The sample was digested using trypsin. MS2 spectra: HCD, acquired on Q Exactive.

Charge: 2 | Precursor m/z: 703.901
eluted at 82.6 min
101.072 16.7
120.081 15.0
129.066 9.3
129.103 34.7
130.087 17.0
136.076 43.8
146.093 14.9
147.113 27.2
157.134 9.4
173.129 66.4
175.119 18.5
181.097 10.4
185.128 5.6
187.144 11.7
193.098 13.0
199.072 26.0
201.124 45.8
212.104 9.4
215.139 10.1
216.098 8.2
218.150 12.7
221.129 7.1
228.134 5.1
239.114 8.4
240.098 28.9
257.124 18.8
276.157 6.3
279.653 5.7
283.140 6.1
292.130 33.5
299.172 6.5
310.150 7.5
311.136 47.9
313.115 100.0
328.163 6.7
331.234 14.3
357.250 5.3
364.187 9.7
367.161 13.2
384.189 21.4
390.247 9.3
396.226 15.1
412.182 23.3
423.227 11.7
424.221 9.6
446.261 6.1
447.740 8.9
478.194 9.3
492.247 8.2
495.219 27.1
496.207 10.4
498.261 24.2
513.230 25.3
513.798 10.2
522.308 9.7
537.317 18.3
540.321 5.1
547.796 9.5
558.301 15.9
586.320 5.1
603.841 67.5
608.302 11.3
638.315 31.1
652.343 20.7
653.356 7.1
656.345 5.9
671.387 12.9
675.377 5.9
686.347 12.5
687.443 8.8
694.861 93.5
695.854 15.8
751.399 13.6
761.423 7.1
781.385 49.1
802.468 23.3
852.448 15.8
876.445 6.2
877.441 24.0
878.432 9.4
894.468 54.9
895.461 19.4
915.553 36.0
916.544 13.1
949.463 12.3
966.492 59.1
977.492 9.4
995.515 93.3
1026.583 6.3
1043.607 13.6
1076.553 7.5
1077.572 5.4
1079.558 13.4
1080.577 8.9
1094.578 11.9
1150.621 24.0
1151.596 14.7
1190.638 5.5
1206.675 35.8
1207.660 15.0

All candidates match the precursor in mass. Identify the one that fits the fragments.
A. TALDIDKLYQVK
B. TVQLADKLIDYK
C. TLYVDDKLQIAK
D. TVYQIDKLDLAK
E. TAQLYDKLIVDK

TVYQIDKLDLAK, choice D. Totals of matched b and y ions: 1 for A, 4 for B, 5 for C, 14 for D and 1 for E.

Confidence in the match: 99%
Fragment annotation: 147.11 is y1, 218.15 is y2, 331.23 is y3, 446.26 is y4, 687.44 is y6, 802.47 is y7, 915.55 is y8, 1043.61 is y9, 522.31 is y9++, 1206.68 is y10, 603.84 is y10++, 201.12 is b2, 364.19 is b3, 492.25 is b4, 129.10 is y1-H2O, 130.09 is y1-NH3, 1026.58 is y9-NH3, 513.80 is y9-NH3++, 586.32 is b10-H2O++, 173.13 is a2, 101.07 is imm. Q, 136.08 is imm. Y